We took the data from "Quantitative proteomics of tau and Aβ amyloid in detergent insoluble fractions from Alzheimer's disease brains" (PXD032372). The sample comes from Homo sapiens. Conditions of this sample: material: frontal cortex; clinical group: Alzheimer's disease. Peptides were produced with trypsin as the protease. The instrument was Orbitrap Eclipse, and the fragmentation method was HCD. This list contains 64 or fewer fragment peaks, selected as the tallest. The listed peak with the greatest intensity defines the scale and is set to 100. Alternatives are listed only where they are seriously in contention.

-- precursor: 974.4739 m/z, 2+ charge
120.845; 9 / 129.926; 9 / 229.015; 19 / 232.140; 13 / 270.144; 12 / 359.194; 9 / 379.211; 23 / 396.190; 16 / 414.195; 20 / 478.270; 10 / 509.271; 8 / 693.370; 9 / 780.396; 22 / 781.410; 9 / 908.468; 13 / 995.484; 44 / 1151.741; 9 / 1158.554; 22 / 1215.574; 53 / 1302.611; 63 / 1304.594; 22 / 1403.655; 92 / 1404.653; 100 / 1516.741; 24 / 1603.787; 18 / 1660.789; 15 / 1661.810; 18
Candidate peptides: {"TSVGSITSGYSQSSQVFGR": "near certain, 99%"}
Chemical formula: C82H130N24O31
Calculated mass: 1946.9334 Da
Precursor mass error: -0.1 ppm
Matched intensity: 83%
Cleavages seen: 14 of 18
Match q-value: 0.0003
Measured neutral mass: 1946.933 Da
Ion assignments: 232.140 is y2, 270.144 is b3-H2O, 359.194 is int GSIT, 379.211 is y3, 414.195 is b5-H2O, 478.270 is y4, 693.370 is y6, 780.396 is y7, 908.468 is y8, 995.484 is y9, 1158.554 is y10, 1215.574 is y11, 1302.611 is y12, 1403.655 is y13, 1404.653 is y13 13C, 1516.741 is y14, 1603.787 is y15, 1660.789 is y16